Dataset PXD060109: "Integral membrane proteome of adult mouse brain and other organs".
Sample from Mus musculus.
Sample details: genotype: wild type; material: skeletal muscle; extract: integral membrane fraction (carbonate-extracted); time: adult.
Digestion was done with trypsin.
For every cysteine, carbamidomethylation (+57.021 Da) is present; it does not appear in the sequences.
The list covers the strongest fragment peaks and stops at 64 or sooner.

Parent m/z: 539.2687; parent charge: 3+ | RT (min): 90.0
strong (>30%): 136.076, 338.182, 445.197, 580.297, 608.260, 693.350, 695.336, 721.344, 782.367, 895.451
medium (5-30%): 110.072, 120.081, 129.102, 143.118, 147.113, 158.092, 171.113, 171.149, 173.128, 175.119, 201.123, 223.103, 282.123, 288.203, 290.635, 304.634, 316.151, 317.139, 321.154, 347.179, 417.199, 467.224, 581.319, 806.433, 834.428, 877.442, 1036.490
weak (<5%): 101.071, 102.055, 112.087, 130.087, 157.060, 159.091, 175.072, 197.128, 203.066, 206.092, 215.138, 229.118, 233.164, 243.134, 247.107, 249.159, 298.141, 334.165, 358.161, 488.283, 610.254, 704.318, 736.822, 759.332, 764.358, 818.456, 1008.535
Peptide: RCQYILSDLEYR (prob. 99%)
Error: +1.1 ppm | Protein: Nebulin (Neb, A0A571BF58) | Protein's organism: Mus musculus | Precursor neutral mass: 1614.784 Da | Order not shown by the fragments: R1-C2
Interpreted peaks: 101.071 (immonium Q); 102.055 (immonium E); 112.087 (immonium R-NH3); 136.076 (immonium Y); 158.092 (y1-NH3+); 173.128 (internal LS-CO); 175.072 (internal SD-CO); 175.119 (y1+); 201.123 (internal LS); 203.066 (internal SD); 215.138 (internal LE-CO); 223.103 (b3++); 229.118 (internal DL); 243.134 (internal LE); 298.141 (internal LSD-H2O); 304.634 (b4++); 316.151 (internal LSD); 317.139 (b2+); 321.154 (y2-NH3+); 338.182 (y2+); 358.161 (internal DLE); 417.199 (a3+); 445.197 (b3+); 467.224 (y3+); 608.260 (b4+); 693.350 (a5+); 695.336 (y5+); 704.318 (b5-NH3+); 721.344 (b5+); 764.358 (y6-H2O+); 782.367 (y6+); 806.433 (a6+); 834.428 (b6+); 877.442 (y7-H2O+); 895.451 (y7+); 1008.535 (y8+); 1036.490 (b8+)